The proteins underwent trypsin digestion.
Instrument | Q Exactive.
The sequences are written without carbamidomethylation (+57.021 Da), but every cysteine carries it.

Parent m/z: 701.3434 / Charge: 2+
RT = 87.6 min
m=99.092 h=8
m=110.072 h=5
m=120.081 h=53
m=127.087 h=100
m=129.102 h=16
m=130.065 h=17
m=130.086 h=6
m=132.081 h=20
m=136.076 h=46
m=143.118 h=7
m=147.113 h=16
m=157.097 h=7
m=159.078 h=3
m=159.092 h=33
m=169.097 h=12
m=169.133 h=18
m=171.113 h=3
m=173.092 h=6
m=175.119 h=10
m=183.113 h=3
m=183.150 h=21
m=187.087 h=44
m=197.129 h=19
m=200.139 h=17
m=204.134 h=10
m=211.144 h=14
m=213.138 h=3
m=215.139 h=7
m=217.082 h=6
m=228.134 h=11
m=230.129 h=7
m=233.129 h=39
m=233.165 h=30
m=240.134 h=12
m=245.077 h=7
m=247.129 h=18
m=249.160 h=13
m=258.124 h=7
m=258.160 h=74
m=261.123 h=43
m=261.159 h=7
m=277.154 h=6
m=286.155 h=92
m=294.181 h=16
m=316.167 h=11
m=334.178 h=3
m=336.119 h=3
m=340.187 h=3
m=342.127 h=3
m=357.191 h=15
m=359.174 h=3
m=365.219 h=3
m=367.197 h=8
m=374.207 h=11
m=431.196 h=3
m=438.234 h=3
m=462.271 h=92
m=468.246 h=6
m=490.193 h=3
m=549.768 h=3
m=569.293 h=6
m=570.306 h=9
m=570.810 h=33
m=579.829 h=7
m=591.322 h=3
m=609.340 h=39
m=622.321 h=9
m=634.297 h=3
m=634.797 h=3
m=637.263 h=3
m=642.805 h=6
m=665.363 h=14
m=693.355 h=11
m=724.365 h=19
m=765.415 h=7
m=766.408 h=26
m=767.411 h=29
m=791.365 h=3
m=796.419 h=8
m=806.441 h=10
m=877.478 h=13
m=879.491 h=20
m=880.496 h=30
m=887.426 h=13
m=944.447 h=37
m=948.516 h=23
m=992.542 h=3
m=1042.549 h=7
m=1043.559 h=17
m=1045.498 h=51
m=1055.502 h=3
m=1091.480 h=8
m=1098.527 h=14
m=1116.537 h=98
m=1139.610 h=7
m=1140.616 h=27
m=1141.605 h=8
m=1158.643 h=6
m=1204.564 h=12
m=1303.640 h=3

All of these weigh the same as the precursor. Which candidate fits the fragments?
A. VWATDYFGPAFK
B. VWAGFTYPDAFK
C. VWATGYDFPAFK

Which one? C, VWATGYDFPAFK. Matched b and y ions: 9 for A, 7 for B and 12 for C.

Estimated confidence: 99%
Annotated peaks:
* 120.081 = immonium F
* 129.102 = y1-H2O
* 130.086 = y1-NH3
* 136.076 = immonium Y
* 147.113 = y1
* 159.078 = TG internal
* 159.092 = immonium W
* 169.097 = PA internal
* 173.092 = AT internal
* 230.129 = WA-CO internal
* 258.124 = WA internal
* 258.160 = a2
* 277.154 = y2-NH3
* 286.155 = b2
* 294.181 = y2
* 316.167 = FPA internal
* 336.119 = GYD internal
* 357.191 = b3
* 365.219 = y3
* 462.271 = y4
* 549.768 = y10-H2O(2+)
* 609.340 = y5
* 642.805 = y11-H2O(2+)
* 724.365 = y6
* 887.426 = y7
* 944.447 = y8
* 1045.498 = y9
* 1098.527 = y10-H2O
* 1116.537 = y10